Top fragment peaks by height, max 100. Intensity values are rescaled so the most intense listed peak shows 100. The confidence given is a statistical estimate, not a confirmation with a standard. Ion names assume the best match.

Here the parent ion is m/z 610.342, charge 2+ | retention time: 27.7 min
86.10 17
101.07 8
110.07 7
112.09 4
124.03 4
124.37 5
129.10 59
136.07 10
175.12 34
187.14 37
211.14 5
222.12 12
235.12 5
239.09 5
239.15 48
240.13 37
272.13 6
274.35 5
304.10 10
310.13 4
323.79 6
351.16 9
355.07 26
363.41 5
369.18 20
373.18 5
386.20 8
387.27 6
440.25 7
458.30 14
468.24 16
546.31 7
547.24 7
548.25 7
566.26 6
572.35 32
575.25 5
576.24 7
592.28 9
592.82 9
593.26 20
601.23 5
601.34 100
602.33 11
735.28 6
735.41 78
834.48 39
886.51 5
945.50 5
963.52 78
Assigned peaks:
mz,ion
175.12,y(1) +R
387.27,y(3) +VL
458.30,y(4) +A
572.35,y(5) +N
735.41,y(6) +Y
834.48,y(7) +V
963.52,y(8) +E
546.31,y(9)^2 +K
386.20,b(3) +QKE
239.15,b(2)-18
240.13,b(2)-17
369.18,b(3)-17
468.24,b(4)-17
373.18,b(6)-17^2
101.07,a(1)
601.34,prec-18^2
86.10,L/I immonium
112.09,R-17 immonium
136.07,Y immonium
Interpretation: QKEVYNAVLR
Confidence in the match: 0.99
Other candidates: none
Elemental formula: C54H90N16O16 | Calculated mass: 1218.6721 Da | Precursor neutral mass: 1218.669 Da | Residues the ladder does not order: V8-L9

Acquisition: Source species: Maribacter sp. MAR_2009_72. The sample: strain: MAR_2009_72 (DSM 29384); material: cells; medium: HaHa_100V with 0.3 g/L casamino acids; treatment: galactose; dose: 2 g/L; time: harvest at OD600 0.25. The digestion used trypsin. MS2 spectra: HCD, acquired on Q Exactive HF.